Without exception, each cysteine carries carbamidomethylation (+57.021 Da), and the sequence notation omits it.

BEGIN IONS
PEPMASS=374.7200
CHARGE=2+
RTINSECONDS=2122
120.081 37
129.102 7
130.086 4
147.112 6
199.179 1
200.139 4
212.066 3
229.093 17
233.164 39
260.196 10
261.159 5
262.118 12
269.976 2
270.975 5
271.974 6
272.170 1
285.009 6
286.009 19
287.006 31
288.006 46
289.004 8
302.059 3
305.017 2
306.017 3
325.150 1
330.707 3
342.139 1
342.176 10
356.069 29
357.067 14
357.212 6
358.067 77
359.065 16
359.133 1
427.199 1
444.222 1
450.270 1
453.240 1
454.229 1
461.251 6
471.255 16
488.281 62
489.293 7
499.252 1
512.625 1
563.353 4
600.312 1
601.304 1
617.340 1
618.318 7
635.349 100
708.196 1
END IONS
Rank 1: LFNNLK
ID confidence: probable
Mods: none
Chemical formula: C35H57N9O9
Monoisotopic mass: 747.4279 Da
Intensity explained: 52%
Backbone bonds with an ion: 4 of 5
Precursor neutral mass: 747.425 Da
Ion assignments:
120.08  immonium F
129.10  y1-H2O
130.09  y1-NH3
147.11  y1
229.09  internal NN
233.16  a2
260.20  y2
261.16  b2
262.12  internal FN
342.18  internal NNL
357.21  y3-NH3
471.26  y4-NH3
488.28  y4
618.32  y5-NH3
635.35  y5

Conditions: Species of origin: Homo sapiens. The peptides come from proteins digested with trypsin. Fragmentation | HCD.